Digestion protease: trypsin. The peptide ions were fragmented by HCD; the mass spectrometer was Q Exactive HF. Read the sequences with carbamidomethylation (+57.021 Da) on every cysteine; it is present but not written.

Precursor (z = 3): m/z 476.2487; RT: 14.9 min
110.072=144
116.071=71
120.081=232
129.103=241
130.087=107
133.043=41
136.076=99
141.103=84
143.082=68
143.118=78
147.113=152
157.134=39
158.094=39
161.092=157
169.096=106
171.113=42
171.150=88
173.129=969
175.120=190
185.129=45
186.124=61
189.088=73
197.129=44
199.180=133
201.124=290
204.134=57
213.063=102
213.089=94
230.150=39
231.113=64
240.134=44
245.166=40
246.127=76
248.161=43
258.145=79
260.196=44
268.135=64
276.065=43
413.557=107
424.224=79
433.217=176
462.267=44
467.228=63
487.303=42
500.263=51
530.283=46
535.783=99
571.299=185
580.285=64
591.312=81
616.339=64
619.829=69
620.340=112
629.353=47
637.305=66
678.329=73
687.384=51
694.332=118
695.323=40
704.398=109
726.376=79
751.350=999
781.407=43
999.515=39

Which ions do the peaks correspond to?
175.120 is y_1 +R, 462.267 is y_4 +STV, 591.312 is y_5 +E, 704.398 is y_6 +L, 999.515 is y_9 +ASH, 500.263 is y_9++, 535.783 is y_10++ +A, 571.299 is y_11++ +A, 619.829 is y_12++ +P, 413.557 is y_12+++, 189.088 is b_2 +TS, 158.094 is y_1-NH3, 161.092 is a_2, 258.145 is a_3, 110.072 is Imm-H

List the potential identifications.
1. TSPAAASHLESTVR (secure, 99%)